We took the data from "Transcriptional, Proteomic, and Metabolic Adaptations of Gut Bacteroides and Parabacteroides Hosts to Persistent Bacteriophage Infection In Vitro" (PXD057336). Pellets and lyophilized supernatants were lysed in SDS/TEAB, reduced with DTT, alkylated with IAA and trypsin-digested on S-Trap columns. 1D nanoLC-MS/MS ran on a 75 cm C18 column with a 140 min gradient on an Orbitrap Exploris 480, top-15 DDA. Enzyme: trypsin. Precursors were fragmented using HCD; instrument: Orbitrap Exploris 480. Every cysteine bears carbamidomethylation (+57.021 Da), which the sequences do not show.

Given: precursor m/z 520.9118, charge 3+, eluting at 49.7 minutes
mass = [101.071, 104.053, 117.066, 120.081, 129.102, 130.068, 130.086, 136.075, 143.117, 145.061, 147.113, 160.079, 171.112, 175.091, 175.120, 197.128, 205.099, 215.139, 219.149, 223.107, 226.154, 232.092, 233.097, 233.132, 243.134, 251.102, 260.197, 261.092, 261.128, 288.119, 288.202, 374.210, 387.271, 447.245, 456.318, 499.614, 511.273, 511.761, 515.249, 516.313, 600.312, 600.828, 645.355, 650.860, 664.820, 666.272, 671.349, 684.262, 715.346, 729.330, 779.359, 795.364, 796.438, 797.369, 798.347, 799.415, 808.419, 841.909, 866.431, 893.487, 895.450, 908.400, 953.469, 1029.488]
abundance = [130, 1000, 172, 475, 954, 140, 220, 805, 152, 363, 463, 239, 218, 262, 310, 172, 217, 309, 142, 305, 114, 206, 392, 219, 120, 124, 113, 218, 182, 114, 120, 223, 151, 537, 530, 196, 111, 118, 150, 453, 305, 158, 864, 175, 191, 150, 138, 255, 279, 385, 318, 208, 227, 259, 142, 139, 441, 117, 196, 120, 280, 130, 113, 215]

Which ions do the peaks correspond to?
147.113 (y1), 866.431 (y7), 1029.488 (y8), 515.249 (y8^2+), 600.312 (y10^2+), 664.820 (y11^2+), 715.346 (y12^2+), 233.097 (b2), 129.102 (y1-18), 130.086 (y1-17), 205.099 (a2), 288.119 (internal TEG), 104.053 (immonium M), 120.081 (immonium F), 136.075 (immonium Y)

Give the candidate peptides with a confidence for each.
* MTEGIYDKEEFAK, near certain
Probably co-isolated: SGSYEEVLR, charge 2, m/z 520.26; its peaks: 145.061 (b2), 175.120 (y1), 232.092 (b3), 288.202 (y2), 387.271 (y3), 516.313 (y4), 645.355 (y5), 808.419 (y6), 895.450 (y7)